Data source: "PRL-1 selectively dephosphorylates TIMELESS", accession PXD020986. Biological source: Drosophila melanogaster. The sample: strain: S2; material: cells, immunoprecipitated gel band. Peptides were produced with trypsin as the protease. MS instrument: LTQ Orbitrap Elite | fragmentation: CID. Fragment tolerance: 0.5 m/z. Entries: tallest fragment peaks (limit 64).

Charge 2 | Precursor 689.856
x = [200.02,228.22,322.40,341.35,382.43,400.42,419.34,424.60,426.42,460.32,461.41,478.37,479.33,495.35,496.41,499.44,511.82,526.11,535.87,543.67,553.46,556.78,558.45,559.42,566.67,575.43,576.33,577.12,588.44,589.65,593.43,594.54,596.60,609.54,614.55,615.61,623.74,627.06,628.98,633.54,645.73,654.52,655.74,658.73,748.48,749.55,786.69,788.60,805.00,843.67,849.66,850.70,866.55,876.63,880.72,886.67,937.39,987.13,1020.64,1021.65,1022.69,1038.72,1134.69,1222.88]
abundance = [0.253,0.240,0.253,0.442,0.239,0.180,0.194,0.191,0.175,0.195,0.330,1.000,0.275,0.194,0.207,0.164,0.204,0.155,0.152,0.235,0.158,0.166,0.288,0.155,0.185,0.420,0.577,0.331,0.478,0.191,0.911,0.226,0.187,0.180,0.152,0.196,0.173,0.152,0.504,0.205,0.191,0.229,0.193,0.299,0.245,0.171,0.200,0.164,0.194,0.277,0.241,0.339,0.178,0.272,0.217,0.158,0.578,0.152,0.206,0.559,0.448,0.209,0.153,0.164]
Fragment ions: 478.37 y3 +FRR | 593.43 y4 +D | 866.55 y7 +TGD | 937.39 y8 +A | 1038.72 y9 +T | 228.22 b2 +NL | 341.35 b3 +I | 614.55 b6 +TAT | 460.32 y3-H2O | 495.35 b5-H2O | 496.41 b5-NH3 | 654.52 b7-NH3 | 576.33 y10²⁺ or y4-NH3 | 479.33 y3+i | 594.54 y4+i
Best hit: NLITATGDDFRR
Match probability: 99%
Backbone bonds with an ion: 7 of 11; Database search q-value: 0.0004; Source protein: Uncharacterized protein CG7065 (CG7065, Q7YZA2); Location: 126-137; Species: Drosophila melanogaster